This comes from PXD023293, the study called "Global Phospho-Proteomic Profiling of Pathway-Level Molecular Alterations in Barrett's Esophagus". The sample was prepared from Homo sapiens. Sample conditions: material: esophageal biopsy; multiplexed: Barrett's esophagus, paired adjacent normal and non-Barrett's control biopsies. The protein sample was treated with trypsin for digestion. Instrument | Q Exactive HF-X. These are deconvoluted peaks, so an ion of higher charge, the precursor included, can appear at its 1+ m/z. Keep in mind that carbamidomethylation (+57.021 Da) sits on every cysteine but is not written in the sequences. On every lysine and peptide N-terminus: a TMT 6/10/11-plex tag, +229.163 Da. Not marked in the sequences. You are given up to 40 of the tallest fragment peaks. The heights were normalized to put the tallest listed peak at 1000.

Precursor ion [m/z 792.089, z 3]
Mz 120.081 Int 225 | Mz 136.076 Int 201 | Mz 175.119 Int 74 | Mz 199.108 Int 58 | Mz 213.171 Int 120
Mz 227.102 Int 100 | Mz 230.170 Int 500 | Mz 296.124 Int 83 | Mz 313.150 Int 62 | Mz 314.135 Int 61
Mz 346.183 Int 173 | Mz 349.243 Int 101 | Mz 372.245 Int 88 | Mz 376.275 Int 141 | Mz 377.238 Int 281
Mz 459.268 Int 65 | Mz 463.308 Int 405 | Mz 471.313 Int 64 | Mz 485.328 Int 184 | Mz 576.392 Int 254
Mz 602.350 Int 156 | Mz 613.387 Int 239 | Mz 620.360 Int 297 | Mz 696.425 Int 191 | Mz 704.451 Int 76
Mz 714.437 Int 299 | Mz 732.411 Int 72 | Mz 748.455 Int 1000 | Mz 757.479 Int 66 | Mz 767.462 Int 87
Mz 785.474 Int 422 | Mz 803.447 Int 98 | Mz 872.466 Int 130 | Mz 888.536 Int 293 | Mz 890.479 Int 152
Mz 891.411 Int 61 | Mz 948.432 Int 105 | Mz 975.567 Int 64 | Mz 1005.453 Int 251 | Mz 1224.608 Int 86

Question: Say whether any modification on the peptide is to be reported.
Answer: No, none.

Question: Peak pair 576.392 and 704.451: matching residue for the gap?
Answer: The residue matching the gap of 128.059 is glutamine (Q), residue mass 128.059.

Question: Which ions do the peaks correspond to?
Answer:
y1 +K	376.275
y2 +S	463.308
y3 +L	576.392
y4 +Q	704.451
y6 +PS	888.536
y7 +S	975.567
b2 +AA	372.245
b3 +L	485.328
b4 +Q	613.387
b5 +T	714.437
b6 +A	785.474
b5-H2O	696.425
b6-H2O	767.462
a6	757.479
internal PES-H2O	296.124
internal PSQ	313.150
internal PES	314.135
whole tag	230.170

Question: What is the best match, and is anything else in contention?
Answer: AALQTAPESADDSPSQLSK
P(correct): 0.99
Also possible: none close

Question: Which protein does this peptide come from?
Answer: Forkhead box protein O3 (FOXO3, O43524), residues 272 to 290.

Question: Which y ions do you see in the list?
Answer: y1, y2, y3, y4, y6 and y7.

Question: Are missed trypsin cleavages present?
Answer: It has none.

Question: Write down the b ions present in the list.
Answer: b2, b3, b4, b5 and b6.